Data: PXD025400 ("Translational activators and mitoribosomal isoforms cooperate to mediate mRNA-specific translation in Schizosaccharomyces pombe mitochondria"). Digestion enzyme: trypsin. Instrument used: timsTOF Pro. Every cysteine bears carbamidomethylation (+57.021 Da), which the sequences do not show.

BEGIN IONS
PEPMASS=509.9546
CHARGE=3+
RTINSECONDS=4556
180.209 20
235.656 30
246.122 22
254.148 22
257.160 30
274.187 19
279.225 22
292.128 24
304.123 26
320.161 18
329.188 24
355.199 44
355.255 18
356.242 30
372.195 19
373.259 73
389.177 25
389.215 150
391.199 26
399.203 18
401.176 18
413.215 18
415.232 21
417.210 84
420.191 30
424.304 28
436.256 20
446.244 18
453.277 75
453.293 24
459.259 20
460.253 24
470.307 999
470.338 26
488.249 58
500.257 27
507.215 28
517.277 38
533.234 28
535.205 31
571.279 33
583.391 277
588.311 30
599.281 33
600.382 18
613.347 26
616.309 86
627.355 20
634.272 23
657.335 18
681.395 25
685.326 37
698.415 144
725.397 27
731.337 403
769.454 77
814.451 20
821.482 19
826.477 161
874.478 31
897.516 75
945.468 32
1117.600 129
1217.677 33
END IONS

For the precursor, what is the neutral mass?
The value is 1526.842 Da, the product of (m/z − 1.00728) and 3.

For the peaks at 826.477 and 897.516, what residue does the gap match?
The step is 71.039; alanine (A) has residue mass 71.037 and matches it.

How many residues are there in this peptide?
Residue count: 15.

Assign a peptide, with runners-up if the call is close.
TIPVGYAGADIPVVR
Confidence: 99%

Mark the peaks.
235.656 = y4^2, 254.148 = PVG internal, 257.160 = y2-NH3, 274.187 = y2, 292.128 = GYA internal, 320.161 = VGY internal, 373.259 = y3, 391.199 = VGYA internal, 417.210 = PVGY internal, 453.277 = y4-NH3, 470.307 = y4, 488.249 = PVGYA internal, 583.391 = y5, 681.395 = y6-NH3, 698.415 = y6, 769.454 = y7, 826.477 = y8, 897.516 = y9, 945.468 = b10, 1117.600 = y11

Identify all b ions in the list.
b10.

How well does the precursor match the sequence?
The m/z should be 509.9558 in theory, so the error is -2.4 ppm.

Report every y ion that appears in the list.
y2, y3, y4, y5, y6, y7, y8, y9 and y11.

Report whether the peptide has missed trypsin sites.
No site was missed.